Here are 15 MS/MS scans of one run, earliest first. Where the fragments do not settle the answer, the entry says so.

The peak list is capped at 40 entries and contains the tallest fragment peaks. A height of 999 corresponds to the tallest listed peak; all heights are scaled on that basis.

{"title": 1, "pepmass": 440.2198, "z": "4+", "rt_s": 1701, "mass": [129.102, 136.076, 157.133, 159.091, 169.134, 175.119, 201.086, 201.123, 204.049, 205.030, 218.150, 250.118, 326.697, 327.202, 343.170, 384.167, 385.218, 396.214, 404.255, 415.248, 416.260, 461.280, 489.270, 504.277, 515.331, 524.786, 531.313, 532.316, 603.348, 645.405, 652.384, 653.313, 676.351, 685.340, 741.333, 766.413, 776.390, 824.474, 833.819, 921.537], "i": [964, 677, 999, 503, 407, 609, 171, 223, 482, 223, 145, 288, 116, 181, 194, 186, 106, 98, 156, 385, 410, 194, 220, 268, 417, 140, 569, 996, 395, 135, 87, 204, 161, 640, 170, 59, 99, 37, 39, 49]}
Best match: QGGWGSHAGPGNHVQLR
Match probability: 0.90
Next best: none
Matched intensity: 20%; Taxon: Mus musculus
Peak identities:
  175.119 y1
  159.091 immonium W
  515.331 y4
  416.260 y3
  489.270 y9^2+
  524.786 y10^2+
  326.697 y5^2+
  652.384 y5

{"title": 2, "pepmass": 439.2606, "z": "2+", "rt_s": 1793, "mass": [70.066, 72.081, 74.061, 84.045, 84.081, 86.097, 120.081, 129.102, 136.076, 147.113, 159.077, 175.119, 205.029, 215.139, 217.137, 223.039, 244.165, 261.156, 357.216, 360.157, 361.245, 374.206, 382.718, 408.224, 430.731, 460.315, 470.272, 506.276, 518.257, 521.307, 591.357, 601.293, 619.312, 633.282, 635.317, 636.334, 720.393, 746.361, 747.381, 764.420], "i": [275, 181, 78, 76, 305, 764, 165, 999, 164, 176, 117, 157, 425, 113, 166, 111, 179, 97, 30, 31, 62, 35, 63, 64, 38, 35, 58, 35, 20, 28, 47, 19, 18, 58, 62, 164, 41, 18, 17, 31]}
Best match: LKDIFNK
Match probability: 0.99
Next best: none
Matched intensity: 53%; Taxon: Mus musculus
Peak identities:
  129.102 y1-18
  86.097 immonium L/I
  84.081 immonium K-17
  147.113 y1
  120.081 immonium F
  636.334 y5
  261.156 y2
  408.224 y3
  382.718 y6^2+
  374.206 y6-17^2+
  764.420 y6
  357.216 b3
  521.307 y4
  619.312 y5-17

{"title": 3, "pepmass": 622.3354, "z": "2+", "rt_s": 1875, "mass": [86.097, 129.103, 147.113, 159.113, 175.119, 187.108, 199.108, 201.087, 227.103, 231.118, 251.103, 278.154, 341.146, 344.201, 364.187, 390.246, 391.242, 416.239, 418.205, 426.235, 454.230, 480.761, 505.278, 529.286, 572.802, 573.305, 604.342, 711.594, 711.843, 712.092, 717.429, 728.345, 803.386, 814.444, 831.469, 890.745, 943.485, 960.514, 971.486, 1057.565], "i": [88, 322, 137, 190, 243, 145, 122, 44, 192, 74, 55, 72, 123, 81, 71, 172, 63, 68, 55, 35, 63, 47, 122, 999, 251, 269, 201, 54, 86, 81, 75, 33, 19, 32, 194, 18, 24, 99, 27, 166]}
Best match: VSPENLVDKSR
Match probability: 0.99
Next best: none
Matched intensity: 75%; Taxon: Mus musculus
Peak identities:
  529.286 y9^2+
  573.305 y10^2+ isotope
  572.802 y10^2+
  175.119 y1
  604.342 y5
  831.469 y7
  227.103 internal-PE
  159.113 a2
  390.246 y3
  1057.565 y9
  187.108 b2
  341.146 internal-PEN
  199.108 internal-PE-28
  505.278 y4
  960.514 y8
  86.097 immonium L/I
  717.429 y6
  416.239 y7^2+
  454.230 internal-PENL
  480.761 y8^2+
  814.444 y7-17
  943.485 y8-17

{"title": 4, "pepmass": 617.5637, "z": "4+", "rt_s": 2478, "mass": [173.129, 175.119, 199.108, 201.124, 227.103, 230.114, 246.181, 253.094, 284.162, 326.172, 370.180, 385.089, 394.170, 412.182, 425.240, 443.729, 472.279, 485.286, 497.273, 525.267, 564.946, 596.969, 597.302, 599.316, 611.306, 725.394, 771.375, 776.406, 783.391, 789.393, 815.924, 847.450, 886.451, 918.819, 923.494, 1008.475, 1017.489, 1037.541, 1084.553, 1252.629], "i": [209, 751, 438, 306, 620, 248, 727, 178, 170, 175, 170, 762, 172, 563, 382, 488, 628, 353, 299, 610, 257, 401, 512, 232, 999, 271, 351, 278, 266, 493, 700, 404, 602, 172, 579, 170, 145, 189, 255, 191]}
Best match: [-17.0265]-QGKDIYTIDHTKPTPESTPEVK
Match probability: 0.90
Next best: none
Matched intensity: 34%; Taxon: Mus musculus
Peak identities:
  246.181 y2
  472.279 y4
  525.267 b5
  886.451 y8
  412.182 b4
  443.729 y8^2+
  771.375 b7-18
  497.273 a5
  783.391 y14^2+
  1084.553 y10
  326.172 internal-PEV
  394.170 b4-18
  1017.489 b9

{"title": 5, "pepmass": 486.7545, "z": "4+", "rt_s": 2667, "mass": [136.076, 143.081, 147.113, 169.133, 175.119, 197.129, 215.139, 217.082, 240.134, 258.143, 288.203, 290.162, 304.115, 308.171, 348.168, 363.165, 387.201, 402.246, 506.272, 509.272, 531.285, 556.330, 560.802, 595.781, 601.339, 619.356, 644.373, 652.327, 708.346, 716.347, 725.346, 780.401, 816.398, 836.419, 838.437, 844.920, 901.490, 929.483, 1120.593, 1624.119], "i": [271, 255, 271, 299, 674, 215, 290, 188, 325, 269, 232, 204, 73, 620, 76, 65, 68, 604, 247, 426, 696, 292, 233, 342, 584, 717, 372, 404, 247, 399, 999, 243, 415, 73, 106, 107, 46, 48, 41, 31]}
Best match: AALEKQIEEVNEQMRR
Match probability: 0.90
Next best: none
Matched intensity: 21%; Taxon: Mus musculus
Peak identities:
  175.119 y1
  652.327 y10^2+
  716.347 y11^2+
  595.781 y9^2+
  143.081 b2
  780.401 y12^2+
  844.920 y13^2+
  836.419 y13-17^2+

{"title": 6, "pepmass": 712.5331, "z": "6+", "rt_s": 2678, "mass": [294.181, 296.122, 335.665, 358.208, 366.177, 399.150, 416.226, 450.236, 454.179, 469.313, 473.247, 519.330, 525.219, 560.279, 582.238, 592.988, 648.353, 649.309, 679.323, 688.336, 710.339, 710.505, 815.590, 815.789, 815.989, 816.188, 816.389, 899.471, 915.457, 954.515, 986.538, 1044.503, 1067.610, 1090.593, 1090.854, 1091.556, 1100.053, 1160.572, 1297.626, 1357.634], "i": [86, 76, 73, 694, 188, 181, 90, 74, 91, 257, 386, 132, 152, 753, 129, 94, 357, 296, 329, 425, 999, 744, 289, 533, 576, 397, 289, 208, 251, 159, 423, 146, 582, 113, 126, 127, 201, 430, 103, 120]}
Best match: VHEPPREDTVPPKPVPPVPPPTQHLQPEGDVSQQSGGSPR
Match probability: 0.60
Next best: none
Peak identities:
  560.279 b5
  1160.572 b10
  688.336 y7
  986.538 b18^2+
  473.247 y5
  816.389 y8
  366.177 b3
  399.150 internal-PEGD
  1044.503 y20-17^2+
  519.330 internal-PPKPV
  416.226 y4
  294.181 internal-VPP
  335.665 y7-18^2+

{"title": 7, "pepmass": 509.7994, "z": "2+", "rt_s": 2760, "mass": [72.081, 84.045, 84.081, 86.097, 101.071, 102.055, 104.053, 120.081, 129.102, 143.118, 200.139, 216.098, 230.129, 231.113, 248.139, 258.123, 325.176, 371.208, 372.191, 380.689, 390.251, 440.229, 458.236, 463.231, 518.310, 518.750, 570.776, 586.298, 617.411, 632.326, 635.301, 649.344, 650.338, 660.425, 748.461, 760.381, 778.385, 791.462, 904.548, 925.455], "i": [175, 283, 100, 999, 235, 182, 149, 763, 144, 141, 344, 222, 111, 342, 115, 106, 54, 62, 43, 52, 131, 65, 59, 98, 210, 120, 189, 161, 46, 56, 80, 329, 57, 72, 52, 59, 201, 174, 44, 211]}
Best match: NIMMLLRK
Match probability: 0.90
Next best: none
Matched intensity: 29%; Taxon: Mus musculus
Peak identities:
  86.097 immonium L/I
  200.139 a2
  791.462 y6
  104.053 immonium M
  129.102 y1-18
  84.081 immonium K-17
  660.425 y5
  904.548 y7

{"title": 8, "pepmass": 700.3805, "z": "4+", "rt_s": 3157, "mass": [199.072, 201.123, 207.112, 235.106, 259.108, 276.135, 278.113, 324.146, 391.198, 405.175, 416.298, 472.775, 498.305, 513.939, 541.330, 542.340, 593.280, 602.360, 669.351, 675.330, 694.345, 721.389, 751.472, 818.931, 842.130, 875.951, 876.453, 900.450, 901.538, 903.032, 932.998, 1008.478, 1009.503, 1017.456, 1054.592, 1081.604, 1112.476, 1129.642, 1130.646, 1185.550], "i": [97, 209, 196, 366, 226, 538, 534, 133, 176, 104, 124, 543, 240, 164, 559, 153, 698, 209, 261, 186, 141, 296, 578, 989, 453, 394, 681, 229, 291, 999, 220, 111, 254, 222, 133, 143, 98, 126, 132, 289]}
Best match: FQESTSEGKPPLEDVFKKPLPPTVK
Match probability: 0.60
Next best: none
Peak identities:
  903.032 y16^2+
  751.472 y7
  541.330 y5
  276.135 b2
  259.108 b2-17
  602.360 y16^3+
  405.175 b3

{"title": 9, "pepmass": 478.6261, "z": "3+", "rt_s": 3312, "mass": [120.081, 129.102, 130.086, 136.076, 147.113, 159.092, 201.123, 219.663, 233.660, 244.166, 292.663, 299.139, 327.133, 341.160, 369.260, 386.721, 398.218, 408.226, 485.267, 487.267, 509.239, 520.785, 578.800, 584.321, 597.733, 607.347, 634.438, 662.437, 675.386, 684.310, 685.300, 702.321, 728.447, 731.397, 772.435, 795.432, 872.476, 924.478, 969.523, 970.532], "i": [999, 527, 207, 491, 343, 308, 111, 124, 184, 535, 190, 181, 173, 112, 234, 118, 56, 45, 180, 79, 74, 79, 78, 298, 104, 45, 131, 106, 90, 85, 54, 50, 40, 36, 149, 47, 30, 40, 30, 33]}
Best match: IRVPPVPPNVAFK
Match probability: 0.90
Next best: none
Matched intensity: 46%; Taxon: Mus musculus
Peak identities:
  120.081 immonium F
  129.102 y1-18
  147.113 y1
  369.260 b3
  130.086 y1-17
  233.660 b4^2+
  772.435 y7
  634.438 a6
  386.721 y7^2+
  662.437 b6
  675.386 y6
  408.226 internal-VPPN

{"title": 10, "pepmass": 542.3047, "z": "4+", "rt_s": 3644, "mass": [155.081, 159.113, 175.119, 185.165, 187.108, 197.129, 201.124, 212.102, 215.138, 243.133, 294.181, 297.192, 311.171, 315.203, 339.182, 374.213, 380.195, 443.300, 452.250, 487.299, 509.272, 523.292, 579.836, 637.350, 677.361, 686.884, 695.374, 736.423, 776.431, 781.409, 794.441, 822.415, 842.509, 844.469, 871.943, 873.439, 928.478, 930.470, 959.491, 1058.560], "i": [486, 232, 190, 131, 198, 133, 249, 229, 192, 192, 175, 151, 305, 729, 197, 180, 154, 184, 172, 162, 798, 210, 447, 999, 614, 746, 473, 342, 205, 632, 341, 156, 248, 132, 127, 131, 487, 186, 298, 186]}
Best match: VPTPNVSVVDLTCRLEKPAK
Match probability: 0.85
Next best: none
Matched intensity: 64%
Peak identities:
  637.350 y11^2+
  509.272 b5
  686.884 y12^2+
  315.203 y3
  677.361 b7-18
  695.374 b7
  579.836 y10^2+
  736.423 y13^2+
  794.441 b8
  311.171 internal-PNV
  201.124 y2-17
  159.113 internal-VS-28
  212.102 internal-PN
  523.292 y9^2+
  776.431 b8-18
  187.108 internal-VS
  215.138 internal-LT
  243.133 internal-LE
  443.300 y4
  297.192 y3-18
  197.129 b2

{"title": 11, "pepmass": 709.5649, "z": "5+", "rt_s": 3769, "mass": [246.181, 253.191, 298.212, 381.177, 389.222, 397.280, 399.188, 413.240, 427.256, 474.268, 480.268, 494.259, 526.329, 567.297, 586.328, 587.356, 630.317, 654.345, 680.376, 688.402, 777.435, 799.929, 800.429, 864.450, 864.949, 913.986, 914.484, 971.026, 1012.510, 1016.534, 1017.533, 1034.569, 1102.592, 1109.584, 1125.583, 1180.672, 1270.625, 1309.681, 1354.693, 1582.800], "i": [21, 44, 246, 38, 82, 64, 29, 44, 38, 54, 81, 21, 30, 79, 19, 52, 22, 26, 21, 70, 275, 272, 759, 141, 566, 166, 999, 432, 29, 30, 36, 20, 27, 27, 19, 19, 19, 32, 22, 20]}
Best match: ESLSLPSHPLEHLGPALGGGGGGNTSSSGLPLSPAHR
Match probability: 0.60
Next best: none
Peak identities:
  777.435 y7
  389.222 y7^2+
  480.268 y4
  567.297 y5
  474.268 y9^2+
  1017.533 y10-17
  1309.681 y13
  399.188 b4-18
  494.259 y15^3+
  680.376 y6
  1034.569 y10

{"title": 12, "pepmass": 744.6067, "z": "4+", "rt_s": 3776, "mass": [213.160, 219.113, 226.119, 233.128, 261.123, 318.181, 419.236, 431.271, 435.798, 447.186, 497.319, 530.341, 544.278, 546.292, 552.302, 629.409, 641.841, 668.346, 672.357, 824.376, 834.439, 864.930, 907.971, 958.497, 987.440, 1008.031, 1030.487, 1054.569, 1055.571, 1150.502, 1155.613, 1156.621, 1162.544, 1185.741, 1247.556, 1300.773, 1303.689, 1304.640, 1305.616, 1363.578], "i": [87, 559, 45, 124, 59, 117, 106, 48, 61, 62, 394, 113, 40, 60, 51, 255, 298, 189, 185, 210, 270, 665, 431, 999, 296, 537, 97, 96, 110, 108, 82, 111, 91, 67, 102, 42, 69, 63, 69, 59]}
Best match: VPRDVRDTTLEPYADPYYDYEIER
Match probability: 0.90
Next best: none
Matched intensity: 25%; Taxon: Mus musculus
Peak identities:
  864.930 b15^2+
  641.841 b11^2+
  987.440 y7
  824.376 y6
  1150.502 y8
  1247.556 y9
  447.186 internal-PYAD
  546.292 y4
  226.119 b4-17^2+

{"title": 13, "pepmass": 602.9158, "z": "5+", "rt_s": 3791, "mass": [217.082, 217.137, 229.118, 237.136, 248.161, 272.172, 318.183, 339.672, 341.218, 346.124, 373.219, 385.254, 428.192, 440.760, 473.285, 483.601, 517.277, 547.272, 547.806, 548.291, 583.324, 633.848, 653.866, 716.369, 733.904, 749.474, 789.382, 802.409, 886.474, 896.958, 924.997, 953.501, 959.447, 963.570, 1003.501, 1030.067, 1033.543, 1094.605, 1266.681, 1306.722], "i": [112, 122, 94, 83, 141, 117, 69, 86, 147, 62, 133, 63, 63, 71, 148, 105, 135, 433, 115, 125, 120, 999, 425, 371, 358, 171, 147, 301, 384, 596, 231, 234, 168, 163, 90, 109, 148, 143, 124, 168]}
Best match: AEEAHKIFEGLGPKVELPLYNQPSDTK
Match probability: 0.60
Next best: none
Peak identities:
  547.272 y5
  924.997 b17^2+
  789.382 y7
  248.161 y2
  1030.067 b19^2+
Looks chimeric with: GLFGLNEGQLR, charge 2, m/z 602.33; its peaks: b3 318.183, y4 473.285, y6 716.369, y8 886.474, y9 1033.543

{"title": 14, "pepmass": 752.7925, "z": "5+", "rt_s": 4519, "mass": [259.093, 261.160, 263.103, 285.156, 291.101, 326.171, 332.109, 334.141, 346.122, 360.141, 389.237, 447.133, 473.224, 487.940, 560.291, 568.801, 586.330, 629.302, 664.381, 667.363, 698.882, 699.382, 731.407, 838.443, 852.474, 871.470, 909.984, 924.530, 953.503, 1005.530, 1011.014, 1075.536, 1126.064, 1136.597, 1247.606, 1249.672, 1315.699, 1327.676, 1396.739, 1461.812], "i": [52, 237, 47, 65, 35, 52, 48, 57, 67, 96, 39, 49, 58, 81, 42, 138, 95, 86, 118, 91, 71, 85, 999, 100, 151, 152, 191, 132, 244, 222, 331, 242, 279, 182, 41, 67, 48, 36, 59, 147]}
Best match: IFPKPNLNITEEITEDSDEIPSQFISRKELEK
Match probability: 0.90
Next best: none
Matched intensity: 71%; Taxon: Mus musculus
Peak identities:
  731.407 y12^2+
  1011.014 y17^2+
  1126.064 y19^2+
  953.503 y16^2+
  1075.536 y18^2+
  261.160 b2
  909.984 y15^2+
  852.474 y14^2+
  1461.812 y12
  924.530 b8
  664.381 internal-PKPNLN
  360.141 internal-TEE
  699.382 b12^2+ isotope
  487.940 y12^3+
  698.882 b12^2+
  346.122 internal-TED
  1396.739 b12
  473.224 internal-ITEE
  259.093 internal-EE
  447.133 internal-EDSD
  332.109 internal-EDS
  389.237 y3

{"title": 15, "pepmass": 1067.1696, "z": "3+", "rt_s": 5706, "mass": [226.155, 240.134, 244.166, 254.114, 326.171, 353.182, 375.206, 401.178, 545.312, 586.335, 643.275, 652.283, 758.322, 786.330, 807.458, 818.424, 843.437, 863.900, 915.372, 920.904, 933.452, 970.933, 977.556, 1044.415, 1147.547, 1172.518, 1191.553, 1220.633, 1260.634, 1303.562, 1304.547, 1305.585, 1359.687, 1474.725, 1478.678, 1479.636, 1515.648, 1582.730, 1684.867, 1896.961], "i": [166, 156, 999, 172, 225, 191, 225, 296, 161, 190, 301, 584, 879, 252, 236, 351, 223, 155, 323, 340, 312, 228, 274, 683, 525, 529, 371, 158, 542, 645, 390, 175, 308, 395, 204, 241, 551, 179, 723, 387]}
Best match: REDQQEEEKMPDPLDVIDVDWSGLMPK
Match probability: 0.99
Next best: none
Matched intensity: 79%; Taxon: Mus musculus
Peak identities:
  244.166 y2
  758.322 b12^2+
  1684.867 y15
  1044.415 b8
  1303.562 b10
  652.283 b10^2+
  1515.648 b12
  1260.634 y11
  1172.518 b9
  1147.547 y10
  1474.725 y13
  1896.961 y17
  1191.553 b20^2+
  818.424 y7
  920.904 b15^2+
  915.372 b7
  933.452 y8
  1359.687 y12
  643.275 b10-18^2+
  401.178 b3
  786.330 b6
  326.171 internal-DPL
  375.206 y3
  1478.678 b25^2+
  226.155 y2-18
  545.312 y5

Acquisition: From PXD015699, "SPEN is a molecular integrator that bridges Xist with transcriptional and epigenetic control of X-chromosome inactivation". Taxonomy: Mus musculus. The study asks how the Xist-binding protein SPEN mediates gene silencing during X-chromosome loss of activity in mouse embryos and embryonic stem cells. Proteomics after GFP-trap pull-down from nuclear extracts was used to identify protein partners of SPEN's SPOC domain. Experimental condition: material: nuclear extract; extract: GFP-trap immunoprecipitate. Proteolysis was carried out with trypsin. The instrument in this experiment was Q Exactive HF-X; ions were fragmented by HCD.